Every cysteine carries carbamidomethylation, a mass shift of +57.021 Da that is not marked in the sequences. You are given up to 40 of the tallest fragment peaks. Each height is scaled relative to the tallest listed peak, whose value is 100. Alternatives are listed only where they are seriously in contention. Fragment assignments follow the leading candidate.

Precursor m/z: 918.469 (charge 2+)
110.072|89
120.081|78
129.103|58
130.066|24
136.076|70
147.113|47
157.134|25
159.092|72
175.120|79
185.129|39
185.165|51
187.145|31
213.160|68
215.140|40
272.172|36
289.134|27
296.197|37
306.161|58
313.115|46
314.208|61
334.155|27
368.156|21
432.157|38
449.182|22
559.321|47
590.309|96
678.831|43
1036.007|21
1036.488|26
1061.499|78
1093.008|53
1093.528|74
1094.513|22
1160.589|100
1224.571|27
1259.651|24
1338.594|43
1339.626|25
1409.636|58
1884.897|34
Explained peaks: 175.120 y1 +R; 306.161 y2 +M; 590.309 y5 +GLN; 1061.499 y9; 1224.571 y10 +Y; 1338.594 y11 +N; 1409.636 y12 +A; 213.160 b2 +LV; 314.208 b3 +T; 289.134 y2-NH3; 296.197 b3-H2O; 185.165 a2; 136.076 imm. Y
Leading candidate: LVTIANYNEIDGLNMR (99%)
Mods: none; Elemental formula: C79H130N22O26S; Theoretical neutral mass: 1834.9247 Da; Backbone bonds with an ion: 9 of 15; From protein: Cytoplasmic dynein 2 heavy chain 1 (Tb11.02.0030, Q386R7); Residues: 680-695; Taxon: Trypanosoma brucei; Neutral mass: 1834.923 Da; Order not shown by the fragments: L1-V2, N8-D11, G12-N14

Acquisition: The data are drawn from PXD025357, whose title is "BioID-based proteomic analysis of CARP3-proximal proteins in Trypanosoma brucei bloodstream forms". Sampled organism(s): Trypanosoma brucei. The sample: material: cells; time: bloodstream form. Proteolytic enzyme: trypsin. Instrument | Q Exactive. Fragments with a clear isotope pattern were recalculated as singly charged ions.